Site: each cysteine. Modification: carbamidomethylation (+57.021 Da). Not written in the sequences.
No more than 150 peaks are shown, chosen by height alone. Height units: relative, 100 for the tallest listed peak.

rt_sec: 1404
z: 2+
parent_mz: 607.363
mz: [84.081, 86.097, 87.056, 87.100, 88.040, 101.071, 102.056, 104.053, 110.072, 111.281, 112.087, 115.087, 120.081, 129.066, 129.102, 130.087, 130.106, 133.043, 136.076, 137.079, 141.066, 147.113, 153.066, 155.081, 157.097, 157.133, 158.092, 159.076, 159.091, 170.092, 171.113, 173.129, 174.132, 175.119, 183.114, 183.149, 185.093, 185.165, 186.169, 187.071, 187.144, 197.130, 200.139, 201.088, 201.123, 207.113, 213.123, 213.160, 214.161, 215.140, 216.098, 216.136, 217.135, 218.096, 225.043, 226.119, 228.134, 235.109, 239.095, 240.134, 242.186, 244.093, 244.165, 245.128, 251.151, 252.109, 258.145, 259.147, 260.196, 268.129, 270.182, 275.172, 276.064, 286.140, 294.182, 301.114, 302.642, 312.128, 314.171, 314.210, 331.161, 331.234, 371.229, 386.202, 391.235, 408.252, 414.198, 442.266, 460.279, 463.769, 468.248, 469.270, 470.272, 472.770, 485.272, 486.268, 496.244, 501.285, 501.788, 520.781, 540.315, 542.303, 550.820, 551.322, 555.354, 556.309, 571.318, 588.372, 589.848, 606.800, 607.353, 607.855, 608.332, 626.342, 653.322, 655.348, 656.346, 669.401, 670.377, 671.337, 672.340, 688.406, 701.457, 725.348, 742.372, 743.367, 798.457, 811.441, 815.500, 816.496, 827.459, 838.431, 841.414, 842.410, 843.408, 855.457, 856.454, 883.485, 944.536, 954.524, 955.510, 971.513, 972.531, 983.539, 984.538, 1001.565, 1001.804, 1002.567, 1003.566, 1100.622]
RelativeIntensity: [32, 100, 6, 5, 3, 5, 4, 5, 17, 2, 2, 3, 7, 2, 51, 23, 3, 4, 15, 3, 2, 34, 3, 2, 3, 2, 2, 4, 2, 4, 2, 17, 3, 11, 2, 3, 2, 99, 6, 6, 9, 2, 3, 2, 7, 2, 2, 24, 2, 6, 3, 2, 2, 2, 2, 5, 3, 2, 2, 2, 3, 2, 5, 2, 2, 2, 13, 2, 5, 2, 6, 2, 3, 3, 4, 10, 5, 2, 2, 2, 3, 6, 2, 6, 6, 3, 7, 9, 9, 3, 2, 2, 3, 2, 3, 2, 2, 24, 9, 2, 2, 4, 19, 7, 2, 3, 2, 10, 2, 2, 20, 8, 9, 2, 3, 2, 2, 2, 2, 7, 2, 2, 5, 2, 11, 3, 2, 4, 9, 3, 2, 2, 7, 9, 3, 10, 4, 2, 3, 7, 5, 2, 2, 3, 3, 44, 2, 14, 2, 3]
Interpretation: LVGENLKEAIK
Match confidence: near certain
Modifications: none
Chemical formula: C54H96N14O17
Calculated monoisotopic mass: 1212.7078 Da
Share of listed intensity explained: 65%
From protein: Tetraspanin (EmuJ_001077100, B6VFH7)
Residues: 111-121
Observed mass: 1212.711 Da
Residues whose order the peaks leave open: none
Ion assignments: imm K-NH3 (84.08); imm L/I (86.10); imm N (87.06); imm L/I M+1 (87.10); imm E (102.06); y1-H2O (129.10); y1-NH3 (130.09); y1-H2O M+1 (130.11); y1 (147.11); int. VG (157.10); int. GE-CO (159.08); a2 (185.17); a2 M+1 (186.17); int. GE (187.07); int. NL-CO (200.14); int. EA (201.09); b2 (213.16); b2 M+1 (214.16); int. EN-CO (216.10); int. NL (228.13); int. KE-H2O (240.13); a3 (242.19); int. EN (244.09); int. KE (258.15); int. KE M+1 (259.15); y2 (260.20); int. VGE-H2O (268.13); b3 (270.18); int. VGE (286.14); int. GEN (301.11); int. EAI (314.17); y3-NH3 (314.21); y3 (331.23); int. LKE (371.23); y7(2+) (408.25); int. GENL (414.20); y4-H2O (442.27); y4 (460.28); y8-H2O(2+) (463.77); y8(2+) (472.77); int. ENLK (485.27); b5-NH3 (496.24); y9(2+) (501.29); y9(2+) M+1 (501.79); y10-NH3(2+) (542.30); y10(2+) (550.82); y10(2+) M+1 (551.32); y5 (588.37); y6 (701.46); y7 (815.50); b8 (883.49); y8 (944.54); b9 (954.52); y9-NH3 (984.54); y9 (1001.57); y9 M+1 (1002.57); y9 M+2 (1003.57); y10 (1100.62)

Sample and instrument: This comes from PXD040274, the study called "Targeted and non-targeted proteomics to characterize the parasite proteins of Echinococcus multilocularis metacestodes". The biological source of the sample is Echinococcus multilocularis. Recorded for this sample: material: metacestode vesicle tissue; method: nanoLC C18, Q Exactive, data-dependent label-free. The protease used was trypsin. Ion dissociation was performed by HCD.